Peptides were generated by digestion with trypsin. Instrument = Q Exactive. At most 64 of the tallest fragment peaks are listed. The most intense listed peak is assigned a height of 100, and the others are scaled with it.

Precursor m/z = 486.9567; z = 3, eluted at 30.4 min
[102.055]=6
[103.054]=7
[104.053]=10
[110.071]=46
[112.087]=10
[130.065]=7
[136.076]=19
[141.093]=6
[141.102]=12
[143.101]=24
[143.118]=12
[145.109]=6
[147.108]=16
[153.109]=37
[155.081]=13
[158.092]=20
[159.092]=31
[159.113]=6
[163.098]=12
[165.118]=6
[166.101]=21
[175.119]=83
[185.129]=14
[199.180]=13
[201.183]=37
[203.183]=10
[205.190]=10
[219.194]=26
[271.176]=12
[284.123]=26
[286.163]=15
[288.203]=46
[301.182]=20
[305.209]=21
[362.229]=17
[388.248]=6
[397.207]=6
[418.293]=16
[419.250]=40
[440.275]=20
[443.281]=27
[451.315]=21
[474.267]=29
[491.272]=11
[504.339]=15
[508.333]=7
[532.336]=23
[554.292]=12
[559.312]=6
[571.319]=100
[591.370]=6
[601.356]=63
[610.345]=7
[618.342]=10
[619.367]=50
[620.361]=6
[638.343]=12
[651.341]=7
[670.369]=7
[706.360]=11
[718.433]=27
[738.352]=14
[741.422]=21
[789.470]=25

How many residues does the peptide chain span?
The peptide has 12 residues.

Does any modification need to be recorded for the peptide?
Yes, this peptide carries an iTRAQ 8-plex tag on the N-terminus.

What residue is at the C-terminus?
That is arginine (R).

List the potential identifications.
(itraq8)-GGLSVAVPGEIR
Probability: 0.99
Close rivals: n/a

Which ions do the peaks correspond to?
102.06 -> immonium E | 112.09 -> immonium R-NH3 | 155.08 -> PG internal | 158.09 -> y1-NH3+ | 175.12 -> y1+ | 271.18 -> y2-NH3+ | 284.12 -> PGE internal | 286.16 -> y5++ | 288.20 -> y2+ | 305.21 -> intact tag | 362.23 -> b1+ | 397.21 -> PGEI internal | 419.25 -> b2+ | 474.27 -> y4+ | 504.34 -> a3+ | 532.34 -> b3+ | 554.29 -> y5-NH3+ | 571.32 -> y5+ | 591.37 -> a4+ | 601.36 -> b4-H2O+ | 619.37 -> b4+ | 718.43 -> b5+ | 741.42 -> y7+ | 789.47 -> b6+

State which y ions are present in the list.
y1, y2, y4, y5 and y7.

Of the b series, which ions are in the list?
b1, b2, b3, b4, b5 and b6.

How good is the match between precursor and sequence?
The calculated m/z comes out at 486.9576, for an error of -1.8 ppm.